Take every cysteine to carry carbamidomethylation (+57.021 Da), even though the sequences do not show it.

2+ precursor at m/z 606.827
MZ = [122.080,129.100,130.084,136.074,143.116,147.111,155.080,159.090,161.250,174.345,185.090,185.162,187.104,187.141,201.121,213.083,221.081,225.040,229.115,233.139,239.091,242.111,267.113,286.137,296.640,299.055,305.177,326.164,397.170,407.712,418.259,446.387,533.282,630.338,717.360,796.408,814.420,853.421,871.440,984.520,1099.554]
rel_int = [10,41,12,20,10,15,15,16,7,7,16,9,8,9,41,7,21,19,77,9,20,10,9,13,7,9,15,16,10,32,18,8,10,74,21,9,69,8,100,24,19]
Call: IDLGPSPDLSAK
Confidence: 99%
Modified residues: none; Intensity explained: 76%; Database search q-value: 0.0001; Precursor neutral mass: 1211.639 Da; Residues whose order the peaks leave open: S10-A11
Assignments:
mz,ion
129.100,y_1-H2O
130.084,y_1-NH3
147.111,y_1
155.080,int(GP)
185.090,int(PS)
201.121,a_2
213.083,int(PD)
229.115,b_2
242.111,int(GPS)
286.137,int(DLG)
305.177,y_3
326.164,int(PDL)
407.712,y_8^2
418.259,y_4
533.282,y_5
630.338,y_6
717.360,y_7
796.408,y_8-H2O
814.420,y_8
853.421,y_9-H2O
871.440,y_9
984.520,y_10
1099.554,y_11

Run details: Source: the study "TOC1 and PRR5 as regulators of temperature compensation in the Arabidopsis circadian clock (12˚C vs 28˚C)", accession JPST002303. The biological source of the sample is Arabidopsis thaliana. The enzyme used for digestion was trypsin. Instrument: Orbitrap Exploris 480 (fragmentation by HCD).